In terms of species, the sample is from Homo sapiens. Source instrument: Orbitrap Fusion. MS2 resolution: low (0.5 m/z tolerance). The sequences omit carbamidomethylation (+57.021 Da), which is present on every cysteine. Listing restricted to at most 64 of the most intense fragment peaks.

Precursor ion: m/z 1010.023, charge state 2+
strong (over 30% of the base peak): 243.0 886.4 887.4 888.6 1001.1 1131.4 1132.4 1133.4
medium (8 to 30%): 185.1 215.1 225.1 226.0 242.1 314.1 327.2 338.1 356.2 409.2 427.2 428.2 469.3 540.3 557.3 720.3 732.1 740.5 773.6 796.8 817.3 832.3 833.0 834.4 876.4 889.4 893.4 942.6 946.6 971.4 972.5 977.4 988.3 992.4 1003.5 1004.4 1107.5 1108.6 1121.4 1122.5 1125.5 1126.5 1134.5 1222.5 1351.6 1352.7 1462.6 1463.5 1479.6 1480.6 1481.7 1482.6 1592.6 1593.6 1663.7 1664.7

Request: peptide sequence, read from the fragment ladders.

The precursor's neutral mass is 2018.031 Da, given m/z 1010.023 and charge 2+.

y series read C-terminus first; origin at water plus a proton (19.018):
y ion 226.0: +207.0 = a gap of unknown composition
y ion 327.2: +101.2 = T
y ion 428.2: +101.0 = T
y ion 557.3: +129.1 = E
y ion 720.3: +163.0 = Y
y ion 834.4: +114.1 = N
y ion 971.4: +137.0 = H
y ion 1107.5: +136.1 = a gap of unknown composition
y ion 1222.5: +115.0 = D
y ion 1351.6: +129.1 = E
y ion 1479.6: +128.0 = K/Q
y ion 1592.6: +113.0 = L/I
y ion 1663.7: +71.1 = A
Delta mass, final y ion to intact peptide (MH+): 355.3 = a gap of unknown composition

b series, read from the N-terminus, starting from a proton (1.007):
b2 243.0: +242.0 = tentatively E + L/I, or K/Q + N, order unknown
b3 356.2: +113.2 = L/I
b4 427.2: +71.0 = A
b5 540.3: +113.1 = L/I

Sequence with mass gaps: (242.0 Da)LAL(K/Q)ED(136.1 Da)HNYETT(207.0 Da). Leu and Ile weigh the same, so both are written L.

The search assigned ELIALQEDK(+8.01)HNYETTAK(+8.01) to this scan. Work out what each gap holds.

242.0: EL, 242.127 by calculation
136.1: K(+8.01), 136.109 by calculation
207.0: AK(+8.01), 207.146 by calculation
The whole peptide comes to 2018.029 Da, against 2018.031 measured.

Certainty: near certain
Interpreted peaks: b(2) = 243.0; precursor-H2O²⁺ = 1001.1; a(2) = 215.1; b(4) = 427.2; b(3) = 356.2; y(8) = 971.4; y(4) = 428.2; y(9) = 1107.5; y(7) = 834.4; y(13) = 1592.6; y(12)-NH3 or b(12) = 1462.6; y(11) = 1351.6; y(10) = 1222.5; b(3)-H2O = 338.1; y(12) = 1479.6; y(3) = 327.2; y(13)²⁺ or b(13)²⁺ = 796.8; y(14) = 1663.7; y(8)+i = 972.5; b(4)-H2O = 409.2; y(14)+i = 1664.7; y(9)+i = 1108.6; y(11)+i = 1352.7; y(5) = 557.3; y(2) = 226.0; y(6) = 720.3; b(2)-H2O = 225.1; b(5) = 540.3; y(7)-NH3 = 817.3; y(12)²⁺ = 740.5; y(13)+i = 1593.6; y(12)+i = 1480.6